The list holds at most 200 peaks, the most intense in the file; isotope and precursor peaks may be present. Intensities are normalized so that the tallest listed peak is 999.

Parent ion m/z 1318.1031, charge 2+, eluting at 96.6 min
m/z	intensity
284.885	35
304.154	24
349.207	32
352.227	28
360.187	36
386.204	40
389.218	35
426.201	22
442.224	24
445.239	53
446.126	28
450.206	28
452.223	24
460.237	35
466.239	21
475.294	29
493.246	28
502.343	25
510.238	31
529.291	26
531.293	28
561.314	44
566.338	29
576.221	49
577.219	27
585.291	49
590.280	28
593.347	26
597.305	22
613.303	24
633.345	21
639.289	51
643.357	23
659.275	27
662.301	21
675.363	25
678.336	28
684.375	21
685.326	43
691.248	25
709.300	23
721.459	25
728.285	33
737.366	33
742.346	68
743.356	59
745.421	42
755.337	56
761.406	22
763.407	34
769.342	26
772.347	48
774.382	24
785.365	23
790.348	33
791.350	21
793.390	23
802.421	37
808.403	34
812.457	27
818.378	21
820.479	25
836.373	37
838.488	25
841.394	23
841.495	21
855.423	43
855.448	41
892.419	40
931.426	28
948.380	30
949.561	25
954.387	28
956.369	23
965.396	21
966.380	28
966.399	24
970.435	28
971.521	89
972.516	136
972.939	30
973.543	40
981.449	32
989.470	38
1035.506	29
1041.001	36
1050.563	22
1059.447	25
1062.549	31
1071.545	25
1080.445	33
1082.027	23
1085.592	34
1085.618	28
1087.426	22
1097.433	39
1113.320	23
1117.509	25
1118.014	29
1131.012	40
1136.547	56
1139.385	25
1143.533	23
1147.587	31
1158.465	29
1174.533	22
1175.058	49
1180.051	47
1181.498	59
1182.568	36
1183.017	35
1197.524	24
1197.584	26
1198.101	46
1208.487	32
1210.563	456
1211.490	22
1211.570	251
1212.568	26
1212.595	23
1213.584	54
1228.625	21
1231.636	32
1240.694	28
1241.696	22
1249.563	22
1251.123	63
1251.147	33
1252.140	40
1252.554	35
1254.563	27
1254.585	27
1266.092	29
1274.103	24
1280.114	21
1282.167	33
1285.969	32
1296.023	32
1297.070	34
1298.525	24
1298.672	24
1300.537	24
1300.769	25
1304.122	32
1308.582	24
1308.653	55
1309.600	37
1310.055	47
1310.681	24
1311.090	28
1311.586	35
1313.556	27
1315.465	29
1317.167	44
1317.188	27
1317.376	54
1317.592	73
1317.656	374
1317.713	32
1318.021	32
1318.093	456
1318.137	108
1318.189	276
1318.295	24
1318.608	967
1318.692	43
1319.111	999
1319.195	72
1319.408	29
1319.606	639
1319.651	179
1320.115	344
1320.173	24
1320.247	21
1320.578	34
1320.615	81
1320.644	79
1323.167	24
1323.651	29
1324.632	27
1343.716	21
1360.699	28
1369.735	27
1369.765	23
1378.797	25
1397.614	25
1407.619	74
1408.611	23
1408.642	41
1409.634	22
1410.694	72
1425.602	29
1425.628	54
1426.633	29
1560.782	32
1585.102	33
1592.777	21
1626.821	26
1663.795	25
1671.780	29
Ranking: {"NC(+71.04)C(+71.04)LTLC(+71.04)NFSIPEELEFQYR": 0.90}
Chemical formula: C115H175N29O36S3
Bond coverage: 10 of 19
Organism: Homo sapiens
Precursor neutral mass: 2634.192 Da
Stretches of unproven order: N1-L4, T5-L6, N8-F9, P12-E14, Q18-R20
Fragment assignments:
445.239  internal-FSIP
466.239  y3
576.221  b4
577.219  b4 M+1
613.303  y4
659.275  b5-H2O
742.346  y5
772.347  b6-H2O
790.348  b6
791.350  b6 M+1
855.448  y6
1208.487  b9-NH3
1210.563  y9
1211.570  y9 M+1
1212.568  y9 M+2
1252.554  y19-NH3(2+)
1309.600  prec-NH3(2+)
1318.093  prec(2+)
1323.651  y10
1407.619  b11-H2O
1408.611  b11-H2O M+1
1410.694  y11
1425.628  b11
1426.633  b11 M+1
1671.780  y13

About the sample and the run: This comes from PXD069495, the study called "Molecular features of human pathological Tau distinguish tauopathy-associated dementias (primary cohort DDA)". Organism: Homo sapiens. The sample: material: cerebral cortex; clinical group: Alzheimer disease; extract: sarkosyl-insoluble fraction. Proteins were subjected to digestion with trypsin. Note that the instrument was timsTOF Pro.